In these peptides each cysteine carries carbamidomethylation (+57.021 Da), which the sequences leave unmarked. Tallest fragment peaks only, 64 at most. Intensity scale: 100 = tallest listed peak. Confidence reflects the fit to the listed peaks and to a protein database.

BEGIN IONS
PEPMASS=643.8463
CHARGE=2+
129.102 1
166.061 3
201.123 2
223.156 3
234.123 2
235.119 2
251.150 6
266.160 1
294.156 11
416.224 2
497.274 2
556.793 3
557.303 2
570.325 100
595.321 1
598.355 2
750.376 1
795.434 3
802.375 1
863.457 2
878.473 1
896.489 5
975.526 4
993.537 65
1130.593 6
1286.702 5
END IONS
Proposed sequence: [Carbamyl]-IHPTSIISGYR
ID confidence: probable, 85%
Other candidates: none
Modifications: carbamylation on the N-terminus; Elemental formula: C57H91N17O17; Monoisotopic mass: 1285.6779 Da; Mass error: +0.1 ppm; Bond coverage: 6 of 10; Observed mass: 1285.678 Da
Fragment assignments: a(1) 129.10, internal SI 201.12, internal HP 235.12, a(2) 266.16, b(2) 294.16, y(9)^2 497.27, b(10)^2 556.79, y(5) 595.32, y(7) 795.43, y(8)-H2O 878.47, y(8) 896.49, y(9)-H2O 975.53, y(9) 993.54, y(10) 1130.59

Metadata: Organisms in this study: Spodoptera frugiperda and Trichoplusia ni. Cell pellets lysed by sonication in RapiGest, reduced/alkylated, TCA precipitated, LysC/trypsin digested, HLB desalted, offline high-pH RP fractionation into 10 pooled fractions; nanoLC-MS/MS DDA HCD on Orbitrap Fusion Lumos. The sample: strain: High Five; material: cells; extract: tryptic peptides, high pH reversed-phase prefractionated; method: MaxQuant Andromeda peak list, HCD FTMS. Protease: trypsin. Fragments with a clear isotope pattern were recalculated as singly charged ions.